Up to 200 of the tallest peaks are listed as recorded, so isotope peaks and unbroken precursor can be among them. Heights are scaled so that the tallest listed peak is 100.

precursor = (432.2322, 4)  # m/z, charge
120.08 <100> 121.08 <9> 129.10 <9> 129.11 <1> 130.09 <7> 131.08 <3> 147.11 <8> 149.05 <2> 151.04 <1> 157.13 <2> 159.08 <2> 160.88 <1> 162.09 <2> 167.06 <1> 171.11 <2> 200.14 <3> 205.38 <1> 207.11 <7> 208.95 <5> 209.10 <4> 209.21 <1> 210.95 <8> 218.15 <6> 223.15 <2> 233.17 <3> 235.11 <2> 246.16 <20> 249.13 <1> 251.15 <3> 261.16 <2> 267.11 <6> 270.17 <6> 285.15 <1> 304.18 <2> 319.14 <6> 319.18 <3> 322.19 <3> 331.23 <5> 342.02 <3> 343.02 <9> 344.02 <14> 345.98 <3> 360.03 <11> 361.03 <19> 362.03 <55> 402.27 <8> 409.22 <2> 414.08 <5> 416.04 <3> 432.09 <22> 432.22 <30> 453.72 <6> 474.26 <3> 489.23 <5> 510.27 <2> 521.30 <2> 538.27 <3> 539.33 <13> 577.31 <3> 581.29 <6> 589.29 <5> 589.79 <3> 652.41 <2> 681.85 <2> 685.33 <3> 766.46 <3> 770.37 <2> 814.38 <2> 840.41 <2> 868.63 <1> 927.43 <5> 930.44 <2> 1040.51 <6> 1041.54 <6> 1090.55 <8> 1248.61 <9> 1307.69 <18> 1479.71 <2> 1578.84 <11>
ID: FSALHEFQNLHALAK (99%)
Calculated monoisotopic mass: 1724.8998 Da | Order taken from the database: H5-E6, F7-Q8
Assigned peaks: 147.11 = y1, 218.15 = y2, 331.23 = y3, 402.27 = y4, 539.33 = y5, 270.17 = y5^2, 652.41 = y6, 766.46 = y7, 521.30 = y9^2, 1307.69 = y11, 474.26 = y12^3, 1578.84 = y14, 235.11 = b2, 685.33 = b6, 129.10 = y1-H2O, 130.09 = y1-NH3, 200.14 = y2-H2O, 577.31 = y10-NH3^2, 814.38 = b7-H2O, 207.11 = a2, 131.08 = internal-SA-CO, 159.08 = internal-SA, 209.10 = internal-HA, 223.15 = internal-LH-CO, 251.15 = internal-LH, 267.11 = internal-HE, 322.19 = internal-ALH, 409.22 = internal-SALH, 120.08 = F immonium, 121.08 = F immonium M+1

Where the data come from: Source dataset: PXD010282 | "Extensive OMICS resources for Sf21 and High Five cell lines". The study covers Spodoptera frugiperda and Trichoplusia ni. The sample: strain: High Five; material: cells; extract: tryptic peptides, high pH reversed-phase prefractionated; method: MaxQuant Andromeda peak list, HCD FTMS. Protease: trypsin. Fragment peaks have been charge-reduced to 1+ wherever their charge could be determined.